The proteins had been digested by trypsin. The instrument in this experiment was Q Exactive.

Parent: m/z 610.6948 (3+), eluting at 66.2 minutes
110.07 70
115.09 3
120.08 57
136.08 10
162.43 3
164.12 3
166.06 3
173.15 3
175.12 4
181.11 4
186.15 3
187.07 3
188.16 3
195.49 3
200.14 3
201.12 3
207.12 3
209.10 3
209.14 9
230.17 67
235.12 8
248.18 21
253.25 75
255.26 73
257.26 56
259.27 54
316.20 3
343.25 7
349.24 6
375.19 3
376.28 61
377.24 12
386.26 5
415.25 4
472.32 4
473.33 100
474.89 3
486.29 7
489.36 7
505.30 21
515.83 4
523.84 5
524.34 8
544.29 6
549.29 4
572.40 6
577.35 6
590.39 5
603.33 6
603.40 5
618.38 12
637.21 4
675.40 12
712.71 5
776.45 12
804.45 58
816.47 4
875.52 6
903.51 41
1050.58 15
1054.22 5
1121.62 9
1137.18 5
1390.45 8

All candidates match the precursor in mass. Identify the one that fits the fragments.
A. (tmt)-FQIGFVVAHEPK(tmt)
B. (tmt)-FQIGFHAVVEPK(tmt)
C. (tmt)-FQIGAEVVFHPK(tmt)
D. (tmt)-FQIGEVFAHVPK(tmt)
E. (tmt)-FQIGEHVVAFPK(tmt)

(D)
For the b and y ions, the match counts are 6 for A, 6 for B, 6 for C, 11 for D and 7 for E.

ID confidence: confident
Ions assigned: {"imm. H": 110.07, "imm. F": 120.08, "AH-CO internal": 181.11, "GE internal": 187.07, "AH internal": 209.10, "tag ion": 230.17, "a1": 349.24, "y1": 376.28, "b1": 377.24, "y2": 473.33, "b2": 505.30, "y3": 572.40, "a3": 590.39, "b3": 618.38, "b4": 675.40, "a5": 776.45, "b5": 804.45, "a6": 875.52, "b6": 903.51, "b7": 1050.58, "b8": 1121.62}